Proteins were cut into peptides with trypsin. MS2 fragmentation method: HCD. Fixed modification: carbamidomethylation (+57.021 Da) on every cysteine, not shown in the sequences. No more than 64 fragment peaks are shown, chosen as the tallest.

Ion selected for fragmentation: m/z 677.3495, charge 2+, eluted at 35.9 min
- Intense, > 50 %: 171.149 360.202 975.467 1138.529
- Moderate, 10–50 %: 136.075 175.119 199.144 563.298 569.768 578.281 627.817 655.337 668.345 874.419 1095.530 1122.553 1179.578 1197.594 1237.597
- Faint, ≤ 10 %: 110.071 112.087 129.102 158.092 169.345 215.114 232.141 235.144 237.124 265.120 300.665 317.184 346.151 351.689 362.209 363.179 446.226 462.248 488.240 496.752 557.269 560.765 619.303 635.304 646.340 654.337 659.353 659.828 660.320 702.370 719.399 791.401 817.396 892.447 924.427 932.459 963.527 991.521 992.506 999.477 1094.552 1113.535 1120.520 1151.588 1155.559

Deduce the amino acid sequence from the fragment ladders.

Precursor at m/z 677.3495 and 2+, hence neutral mass 1352.684 Da.

Series: y; read from: C-terminus; start: water plus a proton (19.018):
y1 175.119: +156.101 = R
y2 232.141: +57.022 = G
y3 363.179: +131.038 = M
y4 462.248: +99.069 = V
y5 563.298: +101.050 = T
y6 719.399: +156.101 = R
y ion 1155.559: +436.160 = residues not identified by this step
From the final y ion to the whole peptide (MH+): 198.13 = maybe V + V

Starting from a proton (1.007), the b series reads from the N-terminus:
b2 199.144: +198.137 = maybe V + V
b3 362.209: +163.065 = Y
b ion 635.304: +273.095 = tentatively C(+57.02) + L/I, or S + W, order unknown
b ion 791.401: +156.097 = R
b ion 892.447: +101.046 = T
b ion 991.521: +99.074 = V
b ion 1122.553: +131.032 = M
b ion 1179.578: +57.025 = G
MH+ minus water minus the last b ion: 156.10 = R

That gives [198.137]Y[273.095]RTVMGR; these steps do not settle the rest.

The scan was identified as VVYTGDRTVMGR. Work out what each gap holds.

198.137: VV, 198.137 by calculation
273.095: TGD, 273.096 by calculation
Calculated mass 1352.687 Da; observed 1352.684 Da.

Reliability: 99%
Peak annotations: 360.202: y6++; 1138.529: y10-NH3; 171.149: a2; 975.467: y9-NH3; 199.144: b2; 668.345: p-H2O++; 874.419: y8-NH3; 136.075: Imm-Y; 175.119: y1; 1179.578: b11; 578.281: y10++; 569.768: y10-NH3++; 563.298: y5; 1237.597: y11-NH3; 1122.553: b10; 627.817: y11++; 496.752: y9++; 362.209: b3; 791.401: b7; 112.087: Imm-R-NH3; 719.399: y6; 991.521: b9; 232.141: y2; 1155.559: y10; 363.179: y3; 446.226: y8++; 158.092: y1-NH3; 237.124: int(YT-CO); 215.114: y2-NH3; 1151.588: a11; 265.120: int(YT); 346.151: y3-NH3; 817.396: y7-NH3; 488.240: y9-NH3++; 462.248: y4; 702.370: y6-NH3; 963.527: a9; 892.447: b8; 635.304: b6; 619.303: y11-NH3++; 351.689: y6-NH3++